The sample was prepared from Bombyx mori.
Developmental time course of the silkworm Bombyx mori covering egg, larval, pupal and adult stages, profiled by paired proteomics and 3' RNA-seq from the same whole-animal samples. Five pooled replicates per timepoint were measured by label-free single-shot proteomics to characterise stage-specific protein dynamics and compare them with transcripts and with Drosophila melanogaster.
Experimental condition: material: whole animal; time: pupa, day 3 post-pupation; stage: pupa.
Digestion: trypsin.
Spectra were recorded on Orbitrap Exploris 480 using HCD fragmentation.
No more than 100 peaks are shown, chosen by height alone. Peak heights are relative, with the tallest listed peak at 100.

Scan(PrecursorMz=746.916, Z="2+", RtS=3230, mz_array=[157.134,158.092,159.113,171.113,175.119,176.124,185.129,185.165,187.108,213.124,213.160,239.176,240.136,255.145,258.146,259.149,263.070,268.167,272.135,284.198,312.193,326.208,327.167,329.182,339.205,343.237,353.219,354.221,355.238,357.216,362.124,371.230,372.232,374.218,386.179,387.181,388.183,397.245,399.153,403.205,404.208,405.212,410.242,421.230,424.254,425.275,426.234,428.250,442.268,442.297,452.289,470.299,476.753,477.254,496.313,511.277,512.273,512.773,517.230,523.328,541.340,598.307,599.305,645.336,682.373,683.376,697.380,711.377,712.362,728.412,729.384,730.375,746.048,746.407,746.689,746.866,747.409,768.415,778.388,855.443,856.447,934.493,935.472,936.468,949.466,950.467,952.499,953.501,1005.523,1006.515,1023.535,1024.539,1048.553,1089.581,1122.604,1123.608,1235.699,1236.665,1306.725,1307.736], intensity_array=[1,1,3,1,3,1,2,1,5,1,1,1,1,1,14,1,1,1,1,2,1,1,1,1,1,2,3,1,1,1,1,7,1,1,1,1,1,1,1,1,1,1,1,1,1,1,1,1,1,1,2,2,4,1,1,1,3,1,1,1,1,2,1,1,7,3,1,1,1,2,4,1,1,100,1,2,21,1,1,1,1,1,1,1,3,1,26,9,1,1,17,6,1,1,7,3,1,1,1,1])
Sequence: SVALVAPSAVSHQAR (secure, 99%)
Modifications: none
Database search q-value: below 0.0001
From protein: Putative cuticle protein (BmorCPH7, C0H6G3)
Location: 135-149
Taxon: Bombyx mori
Order not fixed by the main ion series: S1-V2, Q13-A14
Assigned peaks: y1 +R at 175.119, y3 +QA at 374.218, y4 +H at 511.277, y5 +S at 598.307, y6 +V at 697.380, y7 +A at 768.415, y8 +S at 855.443, y9 +P at 952.499, y9++ at 476.753, y10 +A at 1023.535, y10++ at 512.273, y11 +V at 1122.604, y12 +L at 1235.699, y13 +A at 1306.725, b2 +SV at 187.108, b3 +A at 258.146, b4 +L at 371.230, b5 +V at 470.299, b6 +A at 541.340, y1-NH3 at 158.092, y9-H2O at 934.493, y9-NH3 at 935.472, y10-H2O at 1005.523, y10-NH3 at 1006.515, b3-H2O at 240.136, b4-H2O at 353.219, b5-H2O at 452.289, b6-H2O at 523.328, a2 at 159.113, a4 at 343.237, internal AL-CO at 157.134, internal VA at 171.113, internal AL at 185.129, internal LV-CO at 185.165, internal LV at 213.160, internal VAP at 268.167, internal VAL at 284.198, internal APSA at 327.167, y1 13C at 176.124, b3 13C at 259.149, b4-H2O 13C at 354.221, b4 13C at 372.232, y9++ 13C at 477.254, y10++ 13C at 512.773, y8 13C at 856.447, y9-NH3 13C at 936.468, y9 13C at 953.501, y10 13C at 1024.539, y11 13C at 1123.608, y13 13C at 1307.736